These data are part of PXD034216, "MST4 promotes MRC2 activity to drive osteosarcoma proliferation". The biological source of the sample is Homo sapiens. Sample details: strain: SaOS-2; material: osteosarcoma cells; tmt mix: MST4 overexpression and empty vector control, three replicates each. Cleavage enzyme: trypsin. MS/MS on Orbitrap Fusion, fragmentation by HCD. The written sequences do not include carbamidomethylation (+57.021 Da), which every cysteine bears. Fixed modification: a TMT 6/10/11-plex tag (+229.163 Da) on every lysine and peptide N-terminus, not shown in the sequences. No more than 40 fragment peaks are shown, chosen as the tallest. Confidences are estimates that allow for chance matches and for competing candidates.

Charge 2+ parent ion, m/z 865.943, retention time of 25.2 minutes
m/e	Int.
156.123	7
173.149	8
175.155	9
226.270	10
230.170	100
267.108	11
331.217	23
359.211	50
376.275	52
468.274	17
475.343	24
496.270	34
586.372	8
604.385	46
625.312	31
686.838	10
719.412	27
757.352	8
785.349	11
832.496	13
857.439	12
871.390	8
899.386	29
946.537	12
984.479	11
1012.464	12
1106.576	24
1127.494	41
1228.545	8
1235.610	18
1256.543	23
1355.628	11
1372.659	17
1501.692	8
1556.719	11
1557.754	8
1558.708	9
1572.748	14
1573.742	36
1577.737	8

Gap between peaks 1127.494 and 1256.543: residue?
A difference of 129.049 is observed; it matches glutamate (E), residue mass 129.043.

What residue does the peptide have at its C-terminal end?
Lysine, symbol K.

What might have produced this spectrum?
EHECNIDEVK
Assignment confidence: 99%

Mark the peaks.
230.170 = tag ion | 267.108 = int HE | 331.217 = a1 | 359.211 = b1 | 376.275 = y1 | 468.274 = a2 | 475.343 = y2 | 496.270 = b2 | 586.372 = y3-H2O | 604.385 = y3 | 625.312 = b3 | 686.838 = y9^2 | 719.412 = y4 | 757.352 = a4 | 785.349 = b4 | 832.496 = y5 | 871.390 = a5 | 899.386 = b5 | 946.537 = y6 | 984.479 = a6 | 1012.464 = b6 | 1106.576 = y7 | 1127.494 = b7 | 1228.545 = a8 | 1235.610 = y8 | 1256.543 = b8 | 1372.659 = y9

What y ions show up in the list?
y1, y2, y3, y4, y5, y6, y7, y8 and y9.

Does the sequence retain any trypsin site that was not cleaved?
There are none.

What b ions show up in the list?
b1, b2, b3, b4, b5, b6, b7 and b8.